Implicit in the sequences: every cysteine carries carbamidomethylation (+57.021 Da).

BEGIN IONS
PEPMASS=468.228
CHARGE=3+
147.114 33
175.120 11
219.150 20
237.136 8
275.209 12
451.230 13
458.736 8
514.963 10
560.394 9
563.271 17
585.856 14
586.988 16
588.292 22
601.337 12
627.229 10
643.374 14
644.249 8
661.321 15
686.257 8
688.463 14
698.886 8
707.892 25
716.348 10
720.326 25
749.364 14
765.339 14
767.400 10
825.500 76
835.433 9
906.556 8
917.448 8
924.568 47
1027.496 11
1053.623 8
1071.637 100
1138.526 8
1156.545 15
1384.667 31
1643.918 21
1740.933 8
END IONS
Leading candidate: QTQESIQHFER
Certainty: 90%
Mods: none
Calculated mass: 1401.6637 Da
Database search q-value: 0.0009
Organism: Homo sapiens
Neutral mass: 1401.662 Da
Order taken from the database: Q1-E4, S5-I6, F9-E10
Ions assigned:
175.120 y1
451.230 y3
588.292 y4
716.348 y5
458.736 y7^2
1027.496 y8-H2O
1156.545 y9-NH3

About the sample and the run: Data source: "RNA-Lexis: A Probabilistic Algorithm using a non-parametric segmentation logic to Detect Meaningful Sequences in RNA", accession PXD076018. The sample derives from Homo sapiens. For digestion, trypsin was used. Spectrometer: Orbitrap Exploris 480. Fragments with a clear isotope pattern were recalculated as singly charged ions.